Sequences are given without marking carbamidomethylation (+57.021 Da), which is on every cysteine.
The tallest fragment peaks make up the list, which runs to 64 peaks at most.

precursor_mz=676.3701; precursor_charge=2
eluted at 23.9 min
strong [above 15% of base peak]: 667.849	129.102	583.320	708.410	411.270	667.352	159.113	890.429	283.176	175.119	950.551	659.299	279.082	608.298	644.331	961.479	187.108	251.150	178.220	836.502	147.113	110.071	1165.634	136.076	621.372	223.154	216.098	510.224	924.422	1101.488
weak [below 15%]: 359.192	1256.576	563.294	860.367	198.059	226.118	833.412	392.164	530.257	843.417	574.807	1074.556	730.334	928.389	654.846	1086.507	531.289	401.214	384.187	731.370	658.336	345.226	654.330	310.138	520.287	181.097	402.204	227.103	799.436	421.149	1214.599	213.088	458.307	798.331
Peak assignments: 667.85 is p-NH3²⁺ | 583.32 is y10²⁺ | 708.41 is y6 | 159.11 is a2 | 175.12 is y1 | 950.55 is y8 | 644.33 is b6 | 187.11 is b2 | 836.50 is y7 | 1165.63 is y10 | 136.08 is imm Y | 621.37 is y5 | 216.10 is internal SQ | 574.81 is y10-NH3²⁺ | 531.29 is y9-NH3²⁺ | 384.19 is b4-H2O | 731.37 is b7 | 345.23 is y3 | 402.20 is b4 | 458.31 is y4
ID: SVSQNKSYLAVR
Reliability: almost certain, 99%
Monoisotopic mass: 1350.7256 Da
Precursor error: +0.1 ppm
Cleavages seen: 8 of 11
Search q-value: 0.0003
Measured neutral mass: 1350.726 Da
Cleavage: one end was not made by the enzyme

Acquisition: Fragmentation by HCD; spectra measured on Orbitrap Fusion ETD. The peptides are synthetic standards.